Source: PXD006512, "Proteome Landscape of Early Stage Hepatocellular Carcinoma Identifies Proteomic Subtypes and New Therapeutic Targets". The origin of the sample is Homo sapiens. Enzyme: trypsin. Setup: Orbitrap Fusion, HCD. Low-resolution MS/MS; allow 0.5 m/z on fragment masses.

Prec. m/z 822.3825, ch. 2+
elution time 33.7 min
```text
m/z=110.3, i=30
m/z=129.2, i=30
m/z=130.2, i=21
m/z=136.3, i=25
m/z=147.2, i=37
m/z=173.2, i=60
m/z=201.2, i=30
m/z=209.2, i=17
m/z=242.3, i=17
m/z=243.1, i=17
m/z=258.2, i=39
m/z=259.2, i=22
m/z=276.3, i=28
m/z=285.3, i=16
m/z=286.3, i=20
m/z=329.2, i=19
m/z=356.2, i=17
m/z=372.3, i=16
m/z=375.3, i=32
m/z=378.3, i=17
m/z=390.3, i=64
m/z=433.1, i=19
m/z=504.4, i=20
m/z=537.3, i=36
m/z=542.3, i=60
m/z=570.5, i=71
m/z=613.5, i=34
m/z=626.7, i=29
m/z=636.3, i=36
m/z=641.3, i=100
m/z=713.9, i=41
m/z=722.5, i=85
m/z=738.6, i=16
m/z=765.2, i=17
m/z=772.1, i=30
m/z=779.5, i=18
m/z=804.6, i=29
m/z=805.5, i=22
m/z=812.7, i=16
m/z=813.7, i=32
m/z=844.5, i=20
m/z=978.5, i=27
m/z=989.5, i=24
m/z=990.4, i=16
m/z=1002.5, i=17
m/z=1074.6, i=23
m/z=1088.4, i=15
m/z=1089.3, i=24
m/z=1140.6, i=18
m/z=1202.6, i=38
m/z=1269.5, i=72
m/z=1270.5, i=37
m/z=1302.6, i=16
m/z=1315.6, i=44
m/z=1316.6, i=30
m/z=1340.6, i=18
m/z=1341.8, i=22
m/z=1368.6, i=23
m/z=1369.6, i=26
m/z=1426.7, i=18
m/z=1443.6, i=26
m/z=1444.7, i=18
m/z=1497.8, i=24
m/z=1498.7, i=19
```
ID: TVQLNVC[Carbamidomethyl]SSEEVEK plus a sodium ion in place of a proton (+21.982 Da), site not determined
Est. probability: 90%
Other contenders: none found
Observed mass: 1642.750 Da
Peak assignments: 147.2 y1 +K; 276.3 y2 +E; 375.3 y3 +V; 504.4 y4 +E; 1088.4 y9; 1202.6 y10 +N; 1315.6 y11 +L; 1443.6 y12 +Q; 722.5 y12++; 772.1 y13++ +V; 201.2 b2 +TV; 329.2 b3 +Q; 1140.6 b10; 1269.5 b11 +E; 1368.6 b12 +V; 1497.8 b13 +E; 129.2 y1-H2O; 258.2 y2-H2O; 1426.7 y12-NH3; 173.2 a2; 1340.6 a12; 989.5 y8 or b9; 813.7 p-H2O++; 1270.5 b11 iso1; 1316.6 y11 iso1; 1444.7 y12 iso1; 1498.7 b13 iso1